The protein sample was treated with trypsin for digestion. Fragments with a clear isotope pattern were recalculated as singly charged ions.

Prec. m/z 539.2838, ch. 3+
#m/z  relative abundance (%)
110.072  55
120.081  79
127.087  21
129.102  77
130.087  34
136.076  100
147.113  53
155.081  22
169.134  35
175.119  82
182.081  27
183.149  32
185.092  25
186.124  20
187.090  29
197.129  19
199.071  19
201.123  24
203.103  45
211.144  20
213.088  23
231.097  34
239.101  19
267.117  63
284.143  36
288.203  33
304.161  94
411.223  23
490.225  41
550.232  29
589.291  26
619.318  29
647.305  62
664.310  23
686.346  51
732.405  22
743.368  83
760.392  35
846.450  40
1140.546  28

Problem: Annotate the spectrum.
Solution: y1 +R 175.119; y2 +E 304.161; y4 +AD 490.225; y5 +V 589.291; y6 +P 686.346; y7 +G 743.368; b5 647.305; b6 +L 760.392

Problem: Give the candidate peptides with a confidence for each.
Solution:
- KEIEM(+15.99)LLGPVADER	secure, 99%

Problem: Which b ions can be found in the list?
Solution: b5 and b6.

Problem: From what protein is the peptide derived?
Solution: U5 small nuclear ribonucleoprotein 200 kDa helicase (LOC118278594, A0A9R0F426, Spodoptera frugiperda), residues 153 to 166 (shared; other genes: 1).